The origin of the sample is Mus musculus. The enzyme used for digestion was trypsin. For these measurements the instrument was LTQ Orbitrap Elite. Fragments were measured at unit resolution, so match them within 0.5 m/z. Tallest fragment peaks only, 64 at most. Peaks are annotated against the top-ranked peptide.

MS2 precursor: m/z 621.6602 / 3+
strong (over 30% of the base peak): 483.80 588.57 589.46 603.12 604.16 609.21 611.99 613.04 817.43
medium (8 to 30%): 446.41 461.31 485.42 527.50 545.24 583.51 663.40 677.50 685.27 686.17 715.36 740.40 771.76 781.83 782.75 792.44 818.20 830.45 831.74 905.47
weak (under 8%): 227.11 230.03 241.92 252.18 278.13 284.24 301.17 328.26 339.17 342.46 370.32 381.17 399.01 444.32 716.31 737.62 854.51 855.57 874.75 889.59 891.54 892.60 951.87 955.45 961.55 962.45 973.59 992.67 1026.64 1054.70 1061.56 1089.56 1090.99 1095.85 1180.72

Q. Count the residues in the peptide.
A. It has 17 residues.

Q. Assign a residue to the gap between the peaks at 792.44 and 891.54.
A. The gap is 99.10, which matches valine (V), residue mass 99.07.

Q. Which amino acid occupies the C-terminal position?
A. That is lysine (K).

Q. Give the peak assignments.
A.
ion	m/z
y6	663.40
y7	792.44
y8	891.54
y8++	446.41
y9	992.67
y11++	604.16
y12++	685.27
y14++	781.83
y15++	817.43
b2	230.03
b3	301.17
b7-H2O	740.40
b10-H2O++	527.50

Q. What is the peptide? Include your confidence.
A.
1) NDAGK(+8.01)YTLTVENNSGK(+8.01)K(+8.01), 0.99

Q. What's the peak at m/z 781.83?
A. Ion y14++ is the peak at m/z 781.83: the last 14 residues (GKYTLTVENNSGKK), charge 2+.

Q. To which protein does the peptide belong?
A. Titin (Ttn, A2ASS6), residues 30210 to 30226.

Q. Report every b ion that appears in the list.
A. b2 and b3.

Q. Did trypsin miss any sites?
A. No missed sites.